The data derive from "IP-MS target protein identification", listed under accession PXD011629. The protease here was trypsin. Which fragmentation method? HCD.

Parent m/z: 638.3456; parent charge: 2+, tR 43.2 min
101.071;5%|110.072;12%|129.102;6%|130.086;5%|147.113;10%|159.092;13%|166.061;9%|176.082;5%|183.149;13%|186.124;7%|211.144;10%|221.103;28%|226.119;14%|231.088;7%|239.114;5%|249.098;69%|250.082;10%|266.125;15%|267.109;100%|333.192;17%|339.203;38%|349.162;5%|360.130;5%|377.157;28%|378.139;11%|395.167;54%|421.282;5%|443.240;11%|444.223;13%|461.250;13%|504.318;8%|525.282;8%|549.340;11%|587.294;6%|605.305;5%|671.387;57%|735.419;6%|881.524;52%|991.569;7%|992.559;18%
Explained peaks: 147.11 is y1 | 333.19 is y2 | 461.25 is y3 | 671.39 is y5 | 881.52 is y7 | 267.11 is b2 | 395.17 is b3 | 605.31 is b5 | 129.10 is y1-H2O | 130.09 is y1-NH3 | 443.24 is y3-H2O | 444.22 is y3-NH3 | 992.56 is y8-NH3 | 249.10 is b2-H2O | 377.16 is b3-H2O | 378.14 is b3-NH3 | 587.29 is b5-H2O | 239.11 is a2 | 183.15 is internal PL-CO | 211.14 is internal PL | 226.12 is internal QP | 266.13 is internal HQ | 339.20 is internal QPL | 421.28 is internal PLPI | 525.28 is internal PIQW | 549.34 is internal PLPIQ | 735.42 is internal PLPIQW | 101.07 is Imm-Q | 110.07 is Imm-H | 159.09 is Imm-W
Likeliest peptide: EHQPLPIQWK
Confidence: very strong
Competing matches: -
Precursor error: -0.4 ppm | Matched intensity: 87% | Species: Homo sapiens | Measured neutral mass: 1274.677 Da